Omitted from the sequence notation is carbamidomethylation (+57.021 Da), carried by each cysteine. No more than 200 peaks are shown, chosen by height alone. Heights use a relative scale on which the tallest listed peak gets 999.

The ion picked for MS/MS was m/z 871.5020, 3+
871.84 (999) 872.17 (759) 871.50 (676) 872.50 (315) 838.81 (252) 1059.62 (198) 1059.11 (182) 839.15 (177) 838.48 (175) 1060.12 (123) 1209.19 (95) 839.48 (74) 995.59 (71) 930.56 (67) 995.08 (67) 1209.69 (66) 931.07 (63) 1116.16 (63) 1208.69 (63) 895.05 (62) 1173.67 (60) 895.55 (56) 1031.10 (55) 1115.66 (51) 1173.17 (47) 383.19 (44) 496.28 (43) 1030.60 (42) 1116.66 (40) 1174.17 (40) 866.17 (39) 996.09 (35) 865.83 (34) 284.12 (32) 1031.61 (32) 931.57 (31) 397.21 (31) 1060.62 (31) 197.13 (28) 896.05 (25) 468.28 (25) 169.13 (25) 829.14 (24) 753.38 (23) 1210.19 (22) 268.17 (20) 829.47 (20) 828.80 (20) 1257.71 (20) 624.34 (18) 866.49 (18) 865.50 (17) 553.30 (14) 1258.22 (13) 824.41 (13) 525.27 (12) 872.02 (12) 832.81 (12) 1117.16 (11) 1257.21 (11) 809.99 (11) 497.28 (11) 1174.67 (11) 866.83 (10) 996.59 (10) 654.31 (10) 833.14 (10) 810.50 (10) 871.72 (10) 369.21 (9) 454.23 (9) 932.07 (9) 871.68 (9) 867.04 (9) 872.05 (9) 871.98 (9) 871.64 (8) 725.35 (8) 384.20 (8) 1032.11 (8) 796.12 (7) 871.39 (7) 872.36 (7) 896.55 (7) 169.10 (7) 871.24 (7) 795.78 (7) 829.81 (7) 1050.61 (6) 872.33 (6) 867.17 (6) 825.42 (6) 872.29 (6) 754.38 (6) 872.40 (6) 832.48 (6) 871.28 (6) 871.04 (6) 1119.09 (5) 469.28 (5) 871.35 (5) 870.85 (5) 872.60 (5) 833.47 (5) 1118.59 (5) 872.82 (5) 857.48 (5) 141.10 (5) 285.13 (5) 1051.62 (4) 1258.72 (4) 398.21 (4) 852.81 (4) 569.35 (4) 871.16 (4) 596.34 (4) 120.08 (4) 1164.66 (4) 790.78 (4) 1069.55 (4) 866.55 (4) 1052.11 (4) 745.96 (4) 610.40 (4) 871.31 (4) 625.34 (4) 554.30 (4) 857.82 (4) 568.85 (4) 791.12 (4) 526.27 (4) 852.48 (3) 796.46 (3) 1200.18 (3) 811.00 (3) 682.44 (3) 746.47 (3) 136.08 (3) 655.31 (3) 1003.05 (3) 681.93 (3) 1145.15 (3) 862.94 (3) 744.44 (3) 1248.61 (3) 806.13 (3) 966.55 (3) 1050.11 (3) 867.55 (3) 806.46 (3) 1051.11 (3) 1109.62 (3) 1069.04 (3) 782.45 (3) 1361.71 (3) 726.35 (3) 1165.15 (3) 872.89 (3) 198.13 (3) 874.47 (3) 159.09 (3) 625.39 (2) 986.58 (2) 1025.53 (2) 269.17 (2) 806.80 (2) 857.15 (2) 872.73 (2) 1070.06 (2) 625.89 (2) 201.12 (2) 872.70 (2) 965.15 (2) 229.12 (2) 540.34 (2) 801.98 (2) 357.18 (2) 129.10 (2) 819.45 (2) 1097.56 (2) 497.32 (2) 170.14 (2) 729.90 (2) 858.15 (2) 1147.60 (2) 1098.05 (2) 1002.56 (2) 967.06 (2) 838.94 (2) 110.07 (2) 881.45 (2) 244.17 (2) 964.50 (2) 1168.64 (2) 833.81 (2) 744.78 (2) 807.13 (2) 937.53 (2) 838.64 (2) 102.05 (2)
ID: VPADLGAEAGLQQLLGALRELPRPK (99%)
Molecular formula: C116H198N34O34 | Precursor error: +1.2 ppm | Backbone bonds with an ion: 19 of 24 | Species: Homo sapiens
Labelled peaks: 871.50 precursor^3; 838.81 y24^3 isotope; 1059.62 y20^2 isotope; 1059.11 y20^2; 839.15 y24^3 2nd isotope; 838.48 y24^3; 1060.12 y20^2 2nd isotope; 1209.19 y23^2 isotope; 839.48 y24^3 3rd isotope; 995.59 y18^2 isotope; 930.56 y17^2; 995.08 y18^2; 1209.69 y23^2 2nd isotope; 931.07 y17^2 isotope; 1116.16 y21^2 isotope; 1208.69 y23^2; 895.05 y16^2; 1173.67 y22^2 isotope; 895.55 y16^2 isotope; 1031.10 y19^2 isotope; 1115.66 y21^2; 1173.17 y22^2; 383.19 b4; 496.28 b5; 1030.60 y19^2; 1116.66 y21^2 2nd isotope; 1174.17 y22^2 2nd isotope; 866.17 precursor-NH3^3 isotope; 996.09 y18^2 2nd isotope; 865.83 precursor-NH3^3; 284.12 internal PAD; 1031.61 y19^2 2nd isotope; 931.57 y17^2 2nd isotope; 397.21 internal PADL; 1060.62 y20^2 3rd isotope; 197.13 b2; 896.05 y16^2 2nd isotope; 468.28 a5; 169.13 a2; 753.38 b8; 1210.19 y23^2 3rd isotope; 268.17 b3; 1257.71 y24^2 isotope; 624.34 b7; 865.50 precursor-H2O^3; 553.30 b6; 1258.22 y24^2 2nd isotope; 824.41 b9; 525.27 internal PADLGA; 1117.16 y21^2 3rd isotope; 1257.21 y24^2; 809.99 y14^2; 497.28 b5 isotope; 1174.67 y22^2 3rd isotope; 996.59 y18^2 3rd isotope; 810.50 y14^2 isotope; 454.23 internal PADLG; 932.07 y17^2 3rd isotope; 384.20 b4 isotope; 1032.11 y19^2 3rd isotope; 896.55 y16^2 3rd isotope; 169.10 internal PA; 1050.61 y20-NH3^2; 825.42 b9 isotope; 754.38 b8 isotope; 469.28 a5 isotope; 141.10 internal PA-CO; 285.13 internal PAD isotope; 1051.62 y20-NH3^2 2nd isotope; 1258.72 y24^2 3rd isotope; 398.21 internal PADL isotope; 569.35 y10^2 isotope; 596.34 a7; 1164.66 y22-NH3^2; 1052.11 y20-NH3^2 3rd isotope; 745.96 y13^2; 610.40 y5; 625.34 b7 isotope; 554.30 b6 isotope; 568.85 y10^2; 526.27 internal PADLGA isotope; 1200.18 y23-NH3^2; 811.00 y14^2 2nd isotope; 682.44 y12^2 isotope; 746.47 y13^2 isotope; 681.93 y12^2; 806.13 y23^3; 1050.11 y20-H2O^2; 806.46 y23^3 isotope; 1051.11 y20-NH3^2 isotope; 782.45 y22^3; 198.13 b2 isotope; 625.39 y11^2; 269.17 b3 isotope; 806.80 y23^3 2nd isotope; 625.89 y11^2 isotope; 201.12 internal DL-CO; 229.12 internal DL; 540.34 y9^2; 357.18 internal ADLG; 129.10 y1-H2O; 497.32 y4; 170.14 a2 isotope; 244.17 y2; 807.13 y23^3 3rd isotope; 937.53 b19^2; 102.05 immonium E

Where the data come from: The sample material stems from Homo sapiens. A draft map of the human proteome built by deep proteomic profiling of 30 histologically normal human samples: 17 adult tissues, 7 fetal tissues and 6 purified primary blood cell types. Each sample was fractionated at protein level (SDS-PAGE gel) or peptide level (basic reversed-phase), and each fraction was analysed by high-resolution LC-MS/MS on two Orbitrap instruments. Proteolysis was carried out with trypsin. Ions fragmented via HCD.